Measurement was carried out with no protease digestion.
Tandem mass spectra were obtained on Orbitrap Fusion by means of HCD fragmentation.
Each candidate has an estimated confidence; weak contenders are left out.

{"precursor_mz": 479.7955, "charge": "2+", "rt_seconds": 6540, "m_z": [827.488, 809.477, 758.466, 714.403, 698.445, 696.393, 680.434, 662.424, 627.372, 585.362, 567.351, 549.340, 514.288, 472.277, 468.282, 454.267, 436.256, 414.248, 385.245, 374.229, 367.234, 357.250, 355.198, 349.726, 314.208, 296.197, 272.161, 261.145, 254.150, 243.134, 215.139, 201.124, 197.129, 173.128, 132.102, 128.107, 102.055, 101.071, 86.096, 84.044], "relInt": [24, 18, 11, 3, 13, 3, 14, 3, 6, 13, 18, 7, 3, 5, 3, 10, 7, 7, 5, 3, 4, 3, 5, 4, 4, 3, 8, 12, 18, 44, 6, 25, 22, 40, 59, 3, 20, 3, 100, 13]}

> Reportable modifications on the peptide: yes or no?
No modifications to list.

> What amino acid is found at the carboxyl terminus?
Leucine or isoleucine, written L/I.

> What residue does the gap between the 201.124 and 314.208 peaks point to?
The gap comes to 113.084. The residue that fits is leucine or isoleucine (L/I), residue mass 113.084.

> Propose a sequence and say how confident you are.
1. TVLATVLEL 0.99

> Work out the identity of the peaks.
84.044 = immonium E-H2O, 86.096 = immonium L/I, 102.055 = immonium E, 132.102 = y1, 173.128 = a2, 201.124 = b2, 243.134 = y2-H2O, 254.150 = internal ATV-H2O, 261.145 = y2, 272.161 = internal ATV, 296.197 = b3-H2O, 314.208 = b3, 357.250 = a4, 367.234 = b4-H2O, 374.229 = y3, 385.245 = b4, 468.282 = b5-H2O, 567.351 = b6-H2O, 585.362 = b6, 627.372 = y6-H2O, 680.434 = b7-H2O, 698.445 = b7, 758.466 = y7, 809.477 = b8-H2O, 827.488 = b8

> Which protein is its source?
11-beta-hydroxysteroid dehydrogenase type 2 (HSD11B2, P80365), residues 108 to 116.

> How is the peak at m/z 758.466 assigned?
That's y7 at m/z 758.466, in other words the last 7 residues (LATVLEL), charge 1+.